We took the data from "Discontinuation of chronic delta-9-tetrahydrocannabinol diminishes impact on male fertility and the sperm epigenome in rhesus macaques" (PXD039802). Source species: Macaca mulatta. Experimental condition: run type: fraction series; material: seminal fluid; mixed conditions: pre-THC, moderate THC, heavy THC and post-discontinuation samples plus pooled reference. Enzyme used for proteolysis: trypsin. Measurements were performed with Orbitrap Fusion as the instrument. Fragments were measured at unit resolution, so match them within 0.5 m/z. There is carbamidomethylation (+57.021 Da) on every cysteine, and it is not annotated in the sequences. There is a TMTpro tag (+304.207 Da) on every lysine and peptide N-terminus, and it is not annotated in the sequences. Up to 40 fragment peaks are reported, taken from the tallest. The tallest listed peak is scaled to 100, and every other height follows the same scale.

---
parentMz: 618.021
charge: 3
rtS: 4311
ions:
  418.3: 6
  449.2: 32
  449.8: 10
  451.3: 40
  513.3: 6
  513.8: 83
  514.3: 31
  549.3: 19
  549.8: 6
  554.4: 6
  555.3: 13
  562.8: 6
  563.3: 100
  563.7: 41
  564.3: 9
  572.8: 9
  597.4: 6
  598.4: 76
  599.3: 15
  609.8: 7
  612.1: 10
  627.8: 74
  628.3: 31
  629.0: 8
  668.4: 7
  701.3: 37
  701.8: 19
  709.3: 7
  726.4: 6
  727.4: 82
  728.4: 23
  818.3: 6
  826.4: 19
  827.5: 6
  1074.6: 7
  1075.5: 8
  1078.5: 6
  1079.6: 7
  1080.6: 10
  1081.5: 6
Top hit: IHLGGDEVEFK (99%)
Modified residues: only the fixed ones
Molecular formula: C72[13C]14H136N16[15N]4O24
Cleavages seen: 8 of 10
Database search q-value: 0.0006
Specificity: one end was not made by the enzyme
Order not fixed by the main ion series: G4-D6
Matched peaks: b8^2+ (563.3), b7^2+ (513.8), y3 (727.4), y2 (598.4), b9^2+ (627.8), y1 (451.3), b10^2+ (701.3), b6^2+ (449.2), y3 isotope (728.4), y4 (826.4), y2 isotope (599.3), b2 (555.3), prec-H2O^3+ (612.1), b3 (668.4), b1 (418.3), y4 isotope (827.5), b8-H2O^2+ (554.4)